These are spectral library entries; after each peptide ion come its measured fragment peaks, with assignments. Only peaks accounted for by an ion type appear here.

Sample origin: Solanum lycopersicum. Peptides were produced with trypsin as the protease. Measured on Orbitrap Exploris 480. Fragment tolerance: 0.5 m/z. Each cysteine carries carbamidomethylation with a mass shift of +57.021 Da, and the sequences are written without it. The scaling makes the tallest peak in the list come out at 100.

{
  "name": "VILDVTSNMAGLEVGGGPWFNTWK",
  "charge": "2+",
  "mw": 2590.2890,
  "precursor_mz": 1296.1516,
  "peaks": [[185.10,31,"a2"],[213.07,37,"b2"],[298.13,13,"a3"],[316.17,14,"y2-NH3"],[333.05,30,"y2"],[434.14,21,"y3"],[441.25,26,"b4"],[512.29,28,"a5"],[540.29,11,"b5"],[548.24,59,"y4"],[695.29,21,"y5"],[842.41,12,"b8"],[973.49,28,"b9"],[978.49,50,"y7"],[1027.40,19,"b10-NH3"],[1035.58,20,"y8"],[1092.54,23,"y9"],[1101.62,11,"b11"],[1132.50,15,"y10-NH3"],[1149.52,100,"y10"],[1150.54,52,"y10 M+1"],[1248.62,33,"y11"],[1249.67,27,"y11 M+1"],[1343.79,16,"b13"],[1377.87,57,"y12"],[1547.71,17,"y14"]]
}
Confidence: 0.99

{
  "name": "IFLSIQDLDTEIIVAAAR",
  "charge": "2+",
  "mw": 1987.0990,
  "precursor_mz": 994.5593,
  "peaks": [[175.08,16,"y1"],[233.15,59,"a2"],[246.12,13,"y2"],[261.14,70,"b2"],[299.16,14,"y3-H2O"],[317.23,16,"y3"],[356.19,12,"b3-H2O"],[374.23,29,"b3"],[388.21,25,"y4"],[443.24,44,"b4-H2O"],[444.25,18,"b4-H2O M+1"],[461.24,38,"b4"],[487.30,26,"y5"],[600.43,31,"y6"],[601.30,15,"y6 M+1"],[713.41,36,"y7"],[842.51,19,"y8"],[925.57,12,"y9-H2O"],[943.52,60,"y9"],[944.51,27,"y9 M+1"],[1058.58,89,"y10"],[1059.56,38,"y10 M+1"],[1171.66,54,"y11"],[1172.59,27,"y11 M+1"],[1268.71,15,"y12-H2O"],[1286.66,98,"y12"],[1287.68,64,"y12 M+1"],[1396.76,22,"y13-H2O"],[1397.69,54,"y13-NH3"],[1398.64,20,"y13-NH3 M+1"],[1414.75,100,"y13"],[1415.80,63,"y13 M+1"],[1527.72,16,"y14"],[1528.74,16,"y14 M+1"],[1614.92,41,"y15"],[1615.92,27,"y15 M+1"]]
}
Confidence: 0.99

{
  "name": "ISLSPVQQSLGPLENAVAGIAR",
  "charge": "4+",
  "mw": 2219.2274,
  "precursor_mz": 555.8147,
  "peaks": [[173.11,21,"a2"],[175.20,16,"y1"],[183.09,19,"b2-H2O"],[201.13,23,"b2"],[228.16,9,"y2-H2O"],[229.12,21,"y2-NH3"],[359.26,8,"y3"],[383.24,12,"b4-H2O"],[399.35,8,"y4-NH3"],[401.20,21,"b4"],[416.28,44,"y4"],[487.28,100,"y5"],[488.30,25,"y5 M+1"],[586.43,47,"y6"],[587.30,14,"y6 M+1"],[597.23,8,"b6"],[657.33,17,"y7"],[771.46,22,"y8"],[772.40,7,"y8 M+1"],[900.50,22,"y9"],[1013.62,15,"y10"],[1110.69,8,"y11 or b11"]]
}
Confidence: 0.99